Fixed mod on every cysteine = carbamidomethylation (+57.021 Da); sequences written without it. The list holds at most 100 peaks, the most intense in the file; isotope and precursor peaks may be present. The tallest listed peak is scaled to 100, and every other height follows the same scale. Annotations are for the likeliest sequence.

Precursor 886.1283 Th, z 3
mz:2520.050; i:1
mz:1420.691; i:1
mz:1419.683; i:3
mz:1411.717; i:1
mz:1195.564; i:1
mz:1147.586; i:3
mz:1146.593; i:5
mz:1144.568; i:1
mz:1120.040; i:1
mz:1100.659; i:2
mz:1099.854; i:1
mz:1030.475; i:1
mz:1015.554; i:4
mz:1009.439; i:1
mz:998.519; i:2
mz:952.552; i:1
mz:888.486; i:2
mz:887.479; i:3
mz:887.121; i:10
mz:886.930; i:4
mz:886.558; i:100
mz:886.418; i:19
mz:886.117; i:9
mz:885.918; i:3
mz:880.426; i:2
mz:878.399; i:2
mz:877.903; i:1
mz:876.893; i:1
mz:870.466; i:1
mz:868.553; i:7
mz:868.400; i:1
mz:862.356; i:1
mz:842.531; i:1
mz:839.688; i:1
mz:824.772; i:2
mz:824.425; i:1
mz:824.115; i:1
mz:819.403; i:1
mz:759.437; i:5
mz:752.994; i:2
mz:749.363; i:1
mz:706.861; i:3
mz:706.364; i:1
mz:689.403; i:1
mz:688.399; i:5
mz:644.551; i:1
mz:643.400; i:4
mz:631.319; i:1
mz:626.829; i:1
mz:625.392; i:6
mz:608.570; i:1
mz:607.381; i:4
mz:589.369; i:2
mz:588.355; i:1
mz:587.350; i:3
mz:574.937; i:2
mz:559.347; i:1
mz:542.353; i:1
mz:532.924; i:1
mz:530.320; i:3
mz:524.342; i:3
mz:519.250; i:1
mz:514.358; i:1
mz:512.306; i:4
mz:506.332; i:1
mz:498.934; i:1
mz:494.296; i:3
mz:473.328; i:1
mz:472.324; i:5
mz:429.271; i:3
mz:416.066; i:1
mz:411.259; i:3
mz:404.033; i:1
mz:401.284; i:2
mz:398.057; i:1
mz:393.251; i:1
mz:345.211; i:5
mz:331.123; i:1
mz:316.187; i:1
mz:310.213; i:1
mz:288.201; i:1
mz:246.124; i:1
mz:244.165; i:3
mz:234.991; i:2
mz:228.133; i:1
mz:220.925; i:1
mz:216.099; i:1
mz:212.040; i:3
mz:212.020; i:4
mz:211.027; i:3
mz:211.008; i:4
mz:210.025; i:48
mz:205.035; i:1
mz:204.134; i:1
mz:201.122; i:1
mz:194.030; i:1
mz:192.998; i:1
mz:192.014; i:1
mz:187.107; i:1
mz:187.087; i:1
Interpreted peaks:
mz,ion
1146.593,y10
472.324,y4
688.399,y6
759.437,y7
1015.554,y9
1147.586,y10 isotope
587.350,y5
998.519,y9-NH3
401.284,y3
228.133,b2
870.466,y8-NH3
706.364,b13^2+
689.403,y6 isotope
1120.040,b21-NH3^2+
952.552,b9
1411.717,b13
288.201,y2
588.355,y5 isotope
473.328,y4 isotope
Best match: INAQKNLGIESQDVMQQATN[+0.9840]AILR
Reliability: 90%
Error: -0.7 ppm
Intensity explained: 12%
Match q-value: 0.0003
Protein's organism: Homo sapiens
Measured neutral mass: 2655.363 Da
Residues the ladder does not order: I1-N2, A3-I9, E10-D13, L23-R24

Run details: Species in the dataset: Homo sapiens and Mus musculus. Proteolysis was carried out with trypsin. Measured on Q Exactive.